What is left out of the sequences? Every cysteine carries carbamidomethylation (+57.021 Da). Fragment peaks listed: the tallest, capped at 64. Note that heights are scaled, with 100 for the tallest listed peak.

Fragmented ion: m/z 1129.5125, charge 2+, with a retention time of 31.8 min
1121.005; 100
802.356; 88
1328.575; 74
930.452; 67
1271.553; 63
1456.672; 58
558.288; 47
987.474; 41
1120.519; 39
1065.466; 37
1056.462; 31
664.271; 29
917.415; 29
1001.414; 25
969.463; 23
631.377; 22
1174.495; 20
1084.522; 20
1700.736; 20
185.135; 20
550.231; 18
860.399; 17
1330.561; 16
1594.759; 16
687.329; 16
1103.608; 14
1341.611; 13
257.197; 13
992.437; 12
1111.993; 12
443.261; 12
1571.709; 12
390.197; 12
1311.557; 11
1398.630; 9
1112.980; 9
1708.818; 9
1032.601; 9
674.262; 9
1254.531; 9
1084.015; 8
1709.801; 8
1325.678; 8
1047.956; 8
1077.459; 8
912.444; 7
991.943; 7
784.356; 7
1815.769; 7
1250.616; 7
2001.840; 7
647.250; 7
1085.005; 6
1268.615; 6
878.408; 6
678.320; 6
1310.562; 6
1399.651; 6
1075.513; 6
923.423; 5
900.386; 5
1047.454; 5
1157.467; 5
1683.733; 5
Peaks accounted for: 390.20 [y3 +NEK]; 550.23 [y4 +C]; 664.27 [y5 +N]; 860.40 [y7 +PV]; 917.42 [y8 +G]; 1077.46 [y9 +C]; 1174.50 [y10 +P]; 1271.55 [y11 +P]; 1328.58 [y12 +G]; 1456.67 [y13 +K]; 1571.71 [y14 +D]; 1700.74 [y15 +E]; 1815.77 [y16 +D]; 2001.84 [y18 +GE]; 1001.41 [y18^2]; 1065.47 [y19^2 +K]; 257.20 [b2 +KK]; 443.26 [b4 +GE]; 558.29 [b5 +D]; 687.33 [b6 +E]; 802.36 [b7 +D]; 930.45 [b8 +K]; 987.47 [b9 +G]; 1084.52 [b10 +P]; 1341.61 [b12 +PC]; 1398.63 [b13 +G]; 1594.76 [b15 +PV]; 1708.82 [b16 +N]; 991.94 [b18^2 +CN]; 1056.46 [b19^2 +E]; 647.25 [y5-17]; 900.39 [y8-17]; 1157.47 [y10-17]; 1254.53 [y11-17]; 1310.56 [y12-18]; 1311.56 [y12-17]; 1683.73 [y15-17]; 784.36 [b7-18]; 912.44 [b8-18]; 969.46 [b9-18]; 1047.45 [b19-18^2]; 1047.96 [b19-17^2]; 1120.52 [prec-18^2]; 1121.01 [prec-17^2]; 992.44 [b18^2+i]
Best match: KKGEDEDKGPPCGPVNCNEK
Reliability: 99%
Formula: C91H148N28O35S2 | Calculated mass: 2257.0103 Da | Precursor error: +0.1 ppm | Bonds covered: 17 of 19 | Measured neutral mass: 2257.010 Da | Residues the ladder does not order: G3-E4, P14-V15

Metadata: Species sampled: Homo sapiens. Recorded for this sample: material: high-grade serous ovarian tumour tissue; clinical group: high-grade serous ovarian cancer. Digested with trypsin. Spectra were acquired by HCD fragmentation.